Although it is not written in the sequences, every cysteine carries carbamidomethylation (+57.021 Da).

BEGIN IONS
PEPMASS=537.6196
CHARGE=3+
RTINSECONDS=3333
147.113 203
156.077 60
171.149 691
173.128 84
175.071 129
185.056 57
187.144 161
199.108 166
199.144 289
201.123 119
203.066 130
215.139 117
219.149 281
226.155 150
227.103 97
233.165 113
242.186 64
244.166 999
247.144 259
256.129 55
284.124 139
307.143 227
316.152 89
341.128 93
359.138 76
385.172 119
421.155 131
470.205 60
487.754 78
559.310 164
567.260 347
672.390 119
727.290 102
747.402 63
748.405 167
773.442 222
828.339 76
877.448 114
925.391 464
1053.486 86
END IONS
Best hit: VVVFIKPTCPYCK, 0.99
Mods: only the fixed ones
Monoisotopic mass: 1609.8360 Da
Error: +0.6 ppm
Explained intensity: 40%
Order not fixed by the main ion series: V3-I5
What each peak is: y(1)+ = 147.113, a(2)+ = 171.149, b(2)+ = 199.144, y(2)+ = 307.143, int PTC-H2O = 341.128, int PTC = 359.138, int CPY = 421.155, y(3)+ = 470.205, y(4)+ = 567.260, y(5)+ = 727.290, y(6)+ = 828.339, y(7)+ = 925.391, y(8)+ = 1053.486

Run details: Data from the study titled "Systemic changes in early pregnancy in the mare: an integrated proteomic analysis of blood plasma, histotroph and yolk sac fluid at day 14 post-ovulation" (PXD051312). The sample under study is from Equus caballus. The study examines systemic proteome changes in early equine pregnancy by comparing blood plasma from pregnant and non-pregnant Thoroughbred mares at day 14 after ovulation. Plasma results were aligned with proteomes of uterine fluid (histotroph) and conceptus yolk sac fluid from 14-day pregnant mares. Peptides were generated by digestion with trypsin. Fragmented by HCD.